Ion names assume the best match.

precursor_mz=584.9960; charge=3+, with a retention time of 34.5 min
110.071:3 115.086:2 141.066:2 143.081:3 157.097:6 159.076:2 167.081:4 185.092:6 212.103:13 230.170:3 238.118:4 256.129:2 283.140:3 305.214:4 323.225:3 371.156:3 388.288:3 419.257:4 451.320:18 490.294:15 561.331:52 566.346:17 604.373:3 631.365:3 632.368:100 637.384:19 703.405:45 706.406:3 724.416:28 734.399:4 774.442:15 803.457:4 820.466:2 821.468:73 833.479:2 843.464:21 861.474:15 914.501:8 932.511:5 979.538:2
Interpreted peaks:
mz,ion
451.320,y1
566.346,y2
637.384,y3
724.416,y4
821.468,y5
979.538,y7
419.257,b1
490.294,b2
561.331,b3
632.368,b4
703.405,b5
774.442,b6
861.474,b7
932.511,b8
706.406,y4-H2O
803.457,y5-H2O
843.464,b7-H2O
914.501,b8-H2O
604.373,a4
833.479,a7
115.086,int(AA-CO)
141.066,int(AS-H2O)
143.081,int(AA)
157.097,int(PS-CO)
159.076,int(AS)
167.081,int(PS-H2O)
185.092,int(PS)
238.118,int(SAP-H2O)
256.129,int(SAP)
371.156,int(PSAD)
305.214,whole tag
What it could be:
1) [TMTpro]-NAAAAASAPSADK[TMTpro] | 99%
Elemental formula: C62[13C]14H127N17[15N]4O25 | Precursor mass error: -0.1 ppm | Explained intensity: 93% | Bond coverage: 12 of 12 | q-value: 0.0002 | Protein's organism: Rattus norvegicus | Neutral mass: 1751.966 Da | Order taken from the database: none

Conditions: Species of origin: Rattus norvegicus. Sample details: material: hippocampus; time: aged (70 weeks old at start); tmt mix: ethanol gavage and water gavage rats; fraction: 23. Digested with trypsin. Data acquired on Q Exactive HF.